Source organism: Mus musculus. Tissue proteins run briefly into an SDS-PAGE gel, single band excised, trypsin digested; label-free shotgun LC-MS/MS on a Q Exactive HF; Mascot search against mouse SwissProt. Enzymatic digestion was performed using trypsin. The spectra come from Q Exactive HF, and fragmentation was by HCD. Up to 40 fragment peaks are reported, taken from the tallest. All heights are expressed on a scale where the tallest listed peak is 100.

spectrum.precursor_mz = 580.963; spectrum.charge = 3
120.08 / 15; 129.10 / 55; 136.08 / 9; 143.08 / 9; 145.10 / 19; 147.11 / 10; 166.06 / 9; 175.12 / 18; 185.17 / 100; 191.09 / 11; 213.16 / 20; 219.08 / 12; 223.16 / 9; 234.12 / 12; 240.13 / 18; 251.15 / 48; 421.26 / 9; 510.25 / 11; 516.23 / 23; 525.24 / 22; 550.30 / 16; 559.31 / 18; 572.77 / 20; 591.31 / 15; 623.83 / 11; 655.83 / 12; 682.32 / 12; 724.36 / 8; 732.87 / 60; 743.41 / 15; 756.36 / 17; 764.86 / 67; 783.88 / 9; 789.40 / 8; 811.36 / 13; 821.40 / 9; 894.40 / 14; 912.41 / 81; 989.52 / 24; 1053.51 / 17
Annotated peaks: 120.08 [imm F]; 175.12 [y1]; 185.17 [a2]; 213.16 [b2]; 421.26 [y3]; 510.25 [y13^3]; 550.30 [y4]; 559.31 [y10-CH4SO^2]; 591.31 [y10^2]; 623.83 [y11-CH4SO^2]; 655.83 [y11^2]; 732.87 [y13-CH4SO^2]; 764.86 [y13^2]; 783.88 [b14^2]; 821.40 [y14^2]; 1053.51 [y9]
Peptide matches: {"VISMEKGGNM[+15.9949]KEVFR": "99%"}
Monoisotopic mass: 1739.8699 Da; Bonds covered: 8 of 14; Organism: Mus musculus; Neutral mass: 1739.867 Da; Order not fixed by the main ion series: S3-M4, G7-K11, V13-F14